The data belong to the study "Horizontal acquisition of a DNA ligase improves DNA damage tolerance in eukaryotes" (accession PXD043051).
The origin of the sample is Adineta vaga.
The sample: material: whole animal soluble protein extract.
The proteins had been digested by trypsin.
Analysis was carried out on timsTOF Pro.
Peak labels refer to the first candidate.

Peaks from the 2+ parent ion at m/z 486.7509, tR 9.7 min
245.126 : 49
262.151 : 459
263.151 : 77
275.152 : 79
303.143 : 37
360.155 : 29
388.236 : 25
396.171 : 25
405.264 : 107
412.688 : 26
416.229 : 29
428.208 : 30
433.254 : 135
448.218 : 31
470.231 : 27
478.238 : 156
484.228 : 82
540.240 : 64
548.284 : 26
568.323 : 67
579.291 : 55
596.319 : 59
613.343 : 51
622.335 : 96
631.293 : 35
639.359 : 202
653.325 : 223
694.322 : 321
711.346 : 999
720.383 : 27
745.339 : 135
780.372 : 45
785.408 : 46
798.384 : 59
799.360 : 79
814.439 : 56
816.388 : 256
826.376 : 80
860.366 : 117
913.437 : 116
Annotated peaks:
245.126: y2-NH3
262.151: y2
303.143: b2-NH3
360.155: y3-NH3
405.264: a3
416.229: b3-NH3
433.254: b3
478.238: prec-NH3 2+
540.240: y4
568.323: a4
579.291: b4-NH3
596.319: b4
653.325: y5
694.322: b5-NH3
711.346: b5
780.372: b6-H2O
798.384: b6
799.360: y6-NH3
816.388: y6
Interpretation: RYIYDSR
Certainty: firm
Other contenders: none
Molecular formula: C43H65N13O13
Precursor mass error: +4.9 ppm
Explained intensity: 70%
Backbone bonds with an ion: 6 of 6
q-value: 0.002
Order not shown by the fragments: none